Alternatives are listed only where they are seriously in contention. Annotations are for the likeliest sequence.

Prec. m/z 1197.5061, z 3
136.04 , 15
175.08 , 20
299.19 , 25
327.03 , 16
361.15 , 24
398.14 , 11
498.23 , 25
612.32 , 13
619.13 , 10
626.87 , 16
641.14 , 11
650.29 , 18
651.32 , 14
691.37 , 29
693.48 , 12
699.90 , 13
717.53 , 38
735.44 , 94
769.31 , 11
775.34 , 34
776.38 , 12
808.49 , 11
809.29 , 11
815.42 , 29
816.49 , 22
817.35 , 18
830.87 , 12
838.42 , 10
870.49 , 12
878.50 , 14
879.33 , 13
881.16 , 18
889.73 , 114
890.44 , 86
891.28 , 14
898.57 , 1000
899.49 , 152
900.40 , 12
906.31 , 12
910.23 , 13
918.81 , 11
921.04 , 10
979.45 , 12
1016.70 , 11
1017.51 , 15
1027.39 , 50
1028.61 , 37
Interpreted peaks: 1027.39 = y19++
Candidate sequences:
* (+42.01)-MVEM(+15.99)TDNAPSGKM(+15.99)AEEDAGEGHHHGVSFGDAFR: 0.30
* (+42.01)-M(+15.99)VEMTDNAPSGKM(+15.99)AEEDAGEGHHHGVSFGDAFR: 0.25
The doubt is over which residue is modified.
Neutral mass: 3589.496 Da

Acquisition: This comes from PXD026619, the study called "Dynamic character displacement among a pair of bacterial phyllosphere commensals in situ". The study's record names Rhizobium sp. Leaf68 and Sphingomonas sp. Leaf257. Cell pellets lysed in urea with sonication, reduced, alkylated, trypsin digested, C18 desalted; analysed by nanoUPLC on Orbitrap Fusion Tribrid, 3% ACN/0.1% FA resolubilization. Peptides were produced with trypsin as the protease. The fragmentation method was HCD, and the measurements were made on Orbitrap Fusion. Fragment masses are of low resolution, good to about 0.5 m/z.